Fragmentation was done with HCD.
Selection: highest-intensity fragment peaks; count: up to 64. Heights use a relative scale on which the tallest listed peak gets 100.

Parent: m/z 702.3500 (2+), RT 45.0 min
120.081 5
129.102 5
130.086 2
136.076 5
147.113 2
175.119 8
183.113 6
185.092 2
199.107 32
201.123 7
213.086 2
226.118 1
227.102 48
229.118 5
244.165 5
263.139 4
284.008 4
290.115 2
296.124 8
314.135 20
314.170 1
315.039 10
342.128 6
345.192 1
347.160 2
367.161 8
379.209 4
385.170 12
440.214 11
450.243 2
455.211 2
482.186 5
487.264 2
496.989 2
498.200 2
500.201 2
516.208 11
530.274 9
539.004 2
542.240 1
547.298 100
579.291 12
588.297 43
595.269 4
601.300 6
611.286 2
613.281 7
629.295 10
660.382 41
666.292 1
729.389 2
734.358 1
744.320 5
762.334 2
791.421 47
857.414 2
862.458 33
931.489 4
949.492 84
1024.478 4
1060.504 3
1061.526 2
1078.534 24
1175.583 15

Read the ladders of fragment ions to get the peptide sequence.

The 2+ precursor at m/z 702.3500 corresponds to a neutral mass of 1402.685 Da.

y ladder, starting at 19.018 for water plus a proton, read from the C-terminus:
y1 175.119: +156.101 = R
y3 379.209: +204.090 = perhaps F + G (order unknown)
y4 450.243: +71.034 = A
y5 547.298: +97.055 = P
y6 660.382: +113.084 = L/I
y7 791.421: +131.039 = M
y8 862.458: +71.037 = A
y9 949.492: +87.034 = S
y10 1078.534: +129.042 = E
y11 1175.583: +97.049 = P
MH+ - last y ion: 228.11 = perhaps D + L/I, or E + V, or M + P (order unknown)

b series, N-terminal end first, starting from the mass of a proton (1.007):
b2 229.118: +228.111 = perhaps D + L/I, or E + V, or M + P (order unknown)
b4 455.211: +226.093 = perhaps E + P (order unknown)
b5 542.240: +87.029 = S
b6 613.281: +71.041 = A
b7 744.320: +131.039 = M
b8 857.414: +113.094 = L/I

Putting the steps together: <228.111>PESAMLPA<204.090>R. This is not a full sequence. I and L are not distinguished.

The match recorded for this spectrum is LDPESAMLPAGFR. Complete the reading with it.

228.111: LD, 228.111 by calculation
204.090: GF, 204.090 by calculation
The whole peptide comes to 1402.691 Da, against 1402.685 measured.

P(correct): 99%
Identified fragments:
547.298,y5
949.492,y9
227.102,PE internal
791.421,y7
588.297,y11++
660.382,y6
862.458,y8
199.107,PE-CO internal
1078.534,y10
314.135,PES internal
1175.583,y11
579.291,y11-H2O++
385.170,PESA internal
516.208,PESAM internal
629.295,PESAML internal
530.274,y5-NH3
296.124,PES-H2O internal
175.119,y1
613.281,b6
201.123,a2
342.128,DPE internal
229.118,b2
744.320,b7
120.081,imm F
595.269,b6-H2O
931.489,y9-H2O
379.209,y3
213.086,DP internal
857.414,b8
185.092,DP-CO internal
450.243,y4
290.115,SAM internal
455.211,b4
542.240,b5
226.118,PAG internal